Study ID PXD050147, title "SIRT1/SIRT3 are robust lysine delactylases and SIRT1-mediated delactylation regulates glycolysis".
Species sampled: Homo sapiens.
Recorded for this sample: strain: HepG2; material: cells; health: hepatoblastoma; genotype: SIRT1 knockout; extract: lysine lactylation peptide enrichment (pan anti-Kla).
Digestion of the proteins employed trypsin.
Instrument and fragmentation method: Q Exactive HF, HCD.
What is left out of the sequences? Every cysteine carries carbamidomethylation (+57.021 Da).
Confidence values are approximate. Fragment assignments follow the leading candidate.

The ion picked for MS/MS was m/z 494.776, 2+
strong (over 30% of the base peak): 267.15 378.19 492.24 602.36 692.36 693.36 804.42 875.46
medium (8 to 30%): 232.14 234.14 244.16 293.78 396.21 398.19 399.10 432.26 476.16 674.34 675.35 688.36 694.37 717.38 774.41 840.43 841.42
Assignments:
  232.14 y2
  432.26 y3
  602.36 y5
  717.38 y6
  804.42 y7
  875.46 y8
  244.16 a3
Interpretation: IASDGLK(lac)GR
Confidence in the match: 0.75
Neutral mass: 987.537 Da